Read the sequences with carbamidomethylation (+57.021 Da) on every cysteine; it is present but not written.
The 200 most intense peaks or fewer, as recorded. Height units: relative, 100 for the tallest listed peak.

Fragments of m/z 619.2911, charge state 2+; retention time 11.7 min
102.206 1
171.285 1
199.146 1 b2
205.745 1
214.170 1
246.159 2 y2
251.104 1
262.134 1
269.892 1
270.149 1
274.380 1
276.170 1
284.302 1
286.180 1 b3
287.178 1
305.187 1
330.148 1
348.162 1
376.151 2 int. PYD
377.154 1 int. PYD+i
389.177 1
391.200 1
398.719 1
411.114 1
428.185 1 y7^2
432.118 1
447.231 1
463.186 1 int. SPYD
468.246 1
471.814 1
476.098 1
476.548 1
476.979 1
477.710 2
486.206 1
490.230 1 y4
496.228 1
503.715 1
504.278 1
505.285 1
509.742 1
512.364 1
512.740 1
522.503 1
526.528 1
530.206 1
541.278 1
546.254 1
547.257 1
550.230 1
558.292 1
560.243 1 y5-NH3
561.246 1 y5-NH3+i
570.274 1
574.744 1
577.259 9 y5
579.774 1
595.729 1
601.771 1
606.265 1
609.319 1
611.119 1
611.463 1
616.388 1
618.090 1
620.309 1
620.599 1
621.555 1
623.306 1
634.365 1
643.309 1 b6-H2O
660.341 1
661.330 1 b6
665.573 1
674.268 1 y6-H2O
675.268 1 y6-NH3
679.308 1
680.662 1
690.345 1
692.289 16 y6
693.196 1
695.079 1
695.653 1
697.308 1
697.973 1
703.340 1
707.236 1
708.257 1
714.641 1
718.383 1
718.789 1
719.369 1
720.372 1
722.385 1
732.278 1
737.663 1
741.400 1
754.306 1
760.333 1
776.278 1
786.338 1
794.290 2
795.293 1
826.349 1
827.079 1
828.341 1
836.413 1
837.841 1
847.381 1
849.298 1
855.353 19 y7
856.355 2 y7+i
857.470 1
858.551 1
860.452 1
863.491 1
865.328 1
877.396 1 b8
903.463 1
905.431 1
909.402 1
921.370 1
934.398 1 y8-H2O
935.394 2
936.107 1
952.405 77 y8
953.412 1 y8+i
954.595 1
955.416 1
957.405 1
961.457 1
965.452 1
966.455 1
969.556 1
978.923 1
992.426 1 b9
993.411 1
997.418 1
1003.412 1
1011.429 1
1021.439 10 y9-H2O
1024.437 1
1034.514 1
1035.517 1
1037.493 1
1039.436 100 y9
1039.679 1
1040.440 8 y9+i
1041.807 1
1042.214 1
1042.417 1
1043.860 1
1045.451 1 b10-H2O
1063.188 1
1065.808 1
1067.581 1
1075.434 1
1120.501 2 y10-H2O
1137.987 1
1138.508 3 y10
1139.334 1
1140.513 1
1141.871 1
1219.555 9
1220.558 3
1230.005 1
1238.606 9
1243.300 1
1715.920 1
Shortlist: {"VVSPYDSEDAR": "confident, 99%"}
PTMs: none | Calculated monoisotopic mass: 1236.5622 Da | Bonds covered: 9 of 10 | Precursor neutral mass: 1236.568 Da | Order not shown by the fragments: A10-R11

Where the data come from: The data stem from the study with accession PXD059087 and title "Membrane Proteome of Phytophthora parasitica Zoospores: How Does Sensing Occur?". The sample under study is from Phytophthora nicotianae. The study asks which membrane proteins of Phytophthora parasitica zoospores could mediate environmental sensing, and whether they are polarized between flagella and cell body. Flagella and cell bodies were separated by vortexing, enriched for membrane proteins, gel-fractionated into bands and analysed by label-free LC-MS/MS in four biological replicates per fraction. Recorded for this sample: material: zoospore flagella membrane fraction; time: zoospore stage; medium: V8 liquid medium, then 2% water agar for 7 days, zoospores released in water; extract: membrane-enriched (Mem-PER), SDS-PAGE gel band in-gel tryptic digest. Enzyme used for proteolysis: trypsin. Instrument = timsTOF Pro.